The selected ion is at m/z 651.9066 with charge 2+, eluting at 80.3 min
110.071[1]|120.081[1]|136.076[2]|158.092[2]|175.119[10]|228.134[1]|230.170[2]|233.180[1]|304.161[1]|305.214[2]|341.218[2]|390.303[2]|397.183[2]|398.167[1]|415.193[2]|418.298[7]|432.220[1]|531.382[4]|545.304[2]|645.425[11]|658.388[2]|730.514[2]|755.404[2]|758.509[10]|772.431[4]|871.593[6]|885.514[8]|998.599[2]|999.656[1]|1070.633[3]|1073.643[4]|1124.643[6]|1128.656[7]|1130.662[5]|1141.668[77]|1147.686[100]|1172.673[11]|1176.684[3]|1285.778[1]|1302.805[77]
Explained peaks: 158.092 y1-NH3+, 175.119 y1+, 304.161 y2+, 305.214 intact tag, 390.303 a1+, 415.193 y3-NH3+, 418.298 b1+, 432.220 y3+, 531.382 b2+, 545.304 y4+, 645.425 b3+, 658.388 y5+, 730.514 a4+, 755.404 y6-NH3+, 758.509 b4+, 772.431 y6+, 871.593 b5+, 885.514 y7+, 999.656 b6+, 1302.805 p+
Possible identities:
- [TMTpro]-LINLLQER: tentative
- [TMTpro]-IINIIQER: tentative
These differ only by I and L, which have the same mass.

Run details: Organism: Rattus norvegicus. Recorded for this sample: material: hippocampus; time: young adult (8 weeks old at start); tmt mix: ethanol gavage and water gavage rats; fraction: 17. Protein cleavage by trypsin. Mass spectrometer used: Q Exactive HF.